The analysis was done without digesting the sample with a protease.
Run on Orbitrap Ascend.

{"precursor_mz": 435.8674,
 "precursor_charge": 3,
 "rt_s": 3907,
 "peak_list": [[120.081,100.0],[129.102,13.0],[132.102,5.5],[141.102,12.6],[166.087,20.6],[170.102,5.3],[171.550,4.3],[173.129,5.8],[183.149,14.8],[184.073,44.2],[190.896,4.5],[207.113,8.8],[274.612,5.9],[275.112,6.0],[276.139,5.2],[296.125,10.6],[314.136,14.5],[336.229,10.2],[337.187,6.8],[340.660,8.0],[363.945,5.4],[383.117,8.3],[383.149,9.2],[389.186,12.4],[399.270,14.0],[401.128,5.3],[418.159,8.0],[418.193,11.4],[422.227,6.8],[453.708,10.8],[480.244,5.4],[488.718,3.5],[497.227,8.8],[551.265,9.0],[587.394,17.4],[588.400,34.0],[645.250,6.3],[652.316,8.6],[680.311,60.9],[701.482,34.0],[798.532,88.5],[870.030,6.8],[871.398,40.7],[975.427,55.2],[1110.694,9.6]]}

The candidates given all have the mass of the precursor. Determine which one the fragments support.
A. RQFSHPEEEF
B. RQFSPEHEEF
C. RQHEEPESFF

It is C, RQHEEPESFF. In terms of matched b and y ions, the counts are 1 for A, 1 for B and 9 for C.

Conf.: 99%
Peak assignments:
y1: 166.087
b3: 422.227
b4: 551.265
b4 2+: 276.139
b5: 680.311
b5 2+: 340.660
b6 2+: 389.186
b7 2+: 453.708
b8 2+: 497.227
b8-H2O: 975.427
a5: 652.316
internal PES-H2O: 296.125
internal PES: 314.136
imm F: 120.081